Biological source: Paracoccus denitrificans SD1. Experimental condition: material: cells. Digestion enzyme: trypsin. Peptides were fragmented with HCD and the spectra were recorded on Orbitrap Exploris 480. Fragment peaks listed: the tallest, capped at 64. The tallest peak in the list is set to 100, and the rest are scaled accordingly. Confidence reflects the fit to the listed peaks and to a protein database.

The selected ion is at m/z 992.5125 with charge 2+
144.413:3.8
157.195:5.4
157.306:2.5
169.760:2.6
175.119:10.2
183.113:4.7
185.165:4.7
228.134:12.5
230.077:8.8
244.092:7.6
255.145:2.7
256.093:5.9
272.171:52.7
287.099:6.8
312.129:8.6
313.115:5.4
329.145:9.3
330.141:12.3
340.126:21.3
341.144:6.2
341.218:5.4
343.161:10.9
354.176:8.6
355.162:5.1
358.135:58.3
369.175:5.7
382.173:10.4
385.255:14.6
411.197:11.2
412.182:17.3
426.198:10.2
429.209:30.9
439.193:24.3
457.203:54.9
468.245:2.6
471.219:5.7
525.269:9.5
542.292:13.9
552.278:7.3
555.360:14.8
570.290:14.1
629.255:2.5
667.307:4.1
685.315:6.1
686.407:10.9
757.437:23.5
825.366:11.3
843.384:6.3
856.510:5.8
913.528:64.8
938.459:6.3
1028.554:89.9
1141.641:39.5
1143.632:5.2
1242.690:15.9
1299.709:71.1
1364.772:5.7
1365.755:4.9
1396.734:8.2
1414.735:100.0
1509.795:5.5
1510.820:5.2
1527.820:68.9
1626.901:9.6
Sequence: GGDGAVIDGTIN[Deamidated]GVAMGLIPR
Estimated confidence: 0.99
PTMs: deamidation on N12
Precursor mass error: +0.5 ppm
Share of listed intensity explained: 84%
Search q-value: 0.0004
Protein: NADH-quinone oxidoreductase chain 12 (nqo12, P29924)
Location: 646-666
Neutral mass: 1983.010 Da
Peaks accounted for:
175.12 y(1)
272.17 y(2)
385.26 y(3)
555.36 y(5)
686.41 y(6)
757.44 y(7)
856.51 y(8)
913.53 y(9)
1028.55 y(10)
1141.64 y(11)
1242.69 y(12)
1299.71 y(13)
1414.74 y(14)
1527.82 y(15)
1626.90 y(16)
230.08 b(3)
287.10 b(4)
358.14 b(5)
457.20 b(6)
570.29 b(7)
685.32 b(8)
843.38 b(10)
255.15 y(2)-NH3
1396.73 y(14)-H2O
340.13 b(5)-H2O
439.19 b(6)-H2O
552.28 b(7)-H2O
667.31 b(8)-H2O
825.37 b(10)-H2O
938.46 b(11)-H2O
330.14 a(5)
429.21 a(6)
542.29 a(7)
228.13 internal GAV
244.09 internal DGA
341.22 internal GAVI
343.16 internal DGAV